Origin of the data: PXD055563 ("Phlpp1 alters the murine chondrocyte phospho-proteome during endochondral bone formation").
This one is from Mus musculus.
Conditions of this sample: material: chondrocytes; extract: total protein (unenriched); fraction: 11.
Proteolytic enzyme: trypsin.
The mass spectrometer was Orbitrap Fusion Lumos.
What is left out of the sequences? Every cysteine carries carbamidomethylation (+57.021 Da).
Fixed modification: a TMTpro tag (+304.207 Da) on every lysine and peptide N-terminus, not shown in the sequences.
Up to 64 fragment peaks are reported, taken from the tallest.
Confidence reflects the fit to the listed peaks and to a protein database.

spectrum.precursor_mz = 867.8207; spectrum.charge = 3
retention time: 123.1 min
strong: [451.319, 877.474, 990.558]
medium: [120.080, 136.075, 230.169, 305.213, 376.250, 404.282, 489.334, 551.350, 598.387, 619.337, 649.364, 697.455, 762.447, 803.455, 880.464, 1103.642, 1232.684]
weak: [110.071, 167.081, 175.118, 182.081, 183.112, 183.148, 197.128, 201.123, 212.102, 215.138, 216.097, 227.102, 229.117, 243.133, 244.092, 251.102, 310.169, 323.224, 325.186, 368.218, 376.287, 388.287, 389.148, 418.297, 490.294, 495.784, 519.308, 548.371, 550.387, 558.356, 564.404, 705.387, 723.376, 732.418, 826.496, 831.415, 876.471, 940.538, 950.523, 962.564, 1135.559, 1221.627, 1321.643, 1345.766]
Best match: ALCLDLLELNTTNEVFK - firm
Modifications: only the fixed ones
Calculated mass: 2600.4381 Da
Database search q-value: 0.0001
From protein: Utrophin (Utrn, E9Q6R7)
Protein positions: 2873-2889
Neutral mass: 2600.440 Da
Annotated peaks: [(451.319, "y1+ +K"), (598.387, "y2+ +F"), (697.455, "y3+ +V"), (826.496, "y4+ +E"), (940.538, "y5+ +N"), (376.250, "b1+ +A"), (489.334, "b2+ +L"), (649.364, "b3+ +C"), (762.447, "b4+ +L"), (877.474, "b5+ +D"), (990.558, "b6+ +L"), (1103.642, "b7+ +L"), (1232.684, "b8+ +E"), (1345.766, "b9+ +L"), (962.564, "a6+"), (201.123, "LD-CO internal"), (215.138, "LE-CO internal"), (216.097, "NT internal"), (229.117, "LD internal"), (243.133, "LE internal"), (244.092, "NE internal"), (389.148, "CLD internal"), (120.080, "immonium F"), (305.213, "tag ion")]